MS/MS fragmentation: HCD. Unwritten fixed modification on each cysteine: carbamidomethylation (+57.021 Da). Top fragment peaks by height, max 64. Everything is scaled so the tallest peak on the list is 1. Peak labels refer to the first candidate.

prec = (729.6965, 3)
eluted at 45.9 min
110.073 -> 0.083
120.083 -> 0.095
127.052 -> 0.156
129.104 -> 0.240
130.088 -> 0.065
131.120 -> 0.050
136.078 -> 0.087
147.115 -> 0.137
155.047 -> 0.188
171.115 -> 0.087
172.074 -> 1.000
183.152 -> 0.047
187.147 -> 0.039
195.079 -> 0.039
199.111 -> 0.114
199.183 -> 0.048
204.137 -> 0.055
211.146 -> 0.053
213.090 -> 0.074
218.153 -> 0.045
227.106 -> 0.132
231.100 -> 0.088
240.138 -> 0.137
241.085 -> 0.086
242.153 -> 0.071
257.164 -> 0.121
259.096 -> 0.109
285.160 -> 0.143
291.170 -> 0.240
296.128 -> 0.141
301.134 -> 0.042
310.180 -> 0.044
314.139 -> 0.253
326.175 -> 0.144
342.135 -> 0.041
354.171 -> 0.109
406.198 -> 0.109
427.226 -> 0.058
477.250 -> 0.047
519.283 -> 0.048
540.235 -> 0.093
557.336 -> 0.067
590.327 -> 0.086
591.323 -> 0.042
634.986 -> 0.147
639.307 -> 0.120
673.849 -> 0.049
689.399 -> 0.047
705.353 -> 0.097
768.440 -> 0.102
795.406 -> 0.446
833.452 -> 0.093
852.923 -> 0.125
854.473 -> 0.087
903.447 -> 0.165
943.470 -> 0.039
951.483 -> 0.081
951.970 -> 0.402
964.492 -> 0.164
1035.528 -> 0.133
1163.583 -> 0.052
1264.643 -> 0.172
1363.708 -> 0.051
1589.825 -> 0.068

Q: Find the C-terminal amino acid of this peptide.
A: K (lysine).

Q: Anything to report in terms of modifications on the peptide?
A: Nope.

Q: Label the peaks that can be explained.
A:
y1-H2O 129.10
y1-NH3 130.09
y1 147.12
b2-NH3 155.05
internal PT-CO 171.12
b2 172.07
internal LP-CO 183.15
internal PT 199.11
y2 204.14
internal LP 211.15
internal DP 213.09
internal PE 227.11
a3 257.16
b3 285.16
y3 291.17
internal PTD-H2O 296.13
internal PTD 314.14
internal PEV 326.18
internal DPE 342.14
y4 406.20
internal LPTD 427.23
y5 519.28
internal PTDPE 540.24
y6 590.33
y18 3+ 634.99
internal PTDPEV 639.31
y13-NH3 2+ 673.85
y7 705.35
y15 2+ 795.41
y8 833.45
y16 2+ 852.92
y17 2+ 903.45
y18-NH3 2+ 943.47
y18 2+ 951.97
y9 964.49
y10 1035.53
y11 1163.58
y12 1264.64
y13 1363.71
y15 1589.83

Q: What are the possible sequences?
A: GNLPTDPEVTQAMKDALDSGK
Est. probability: 99%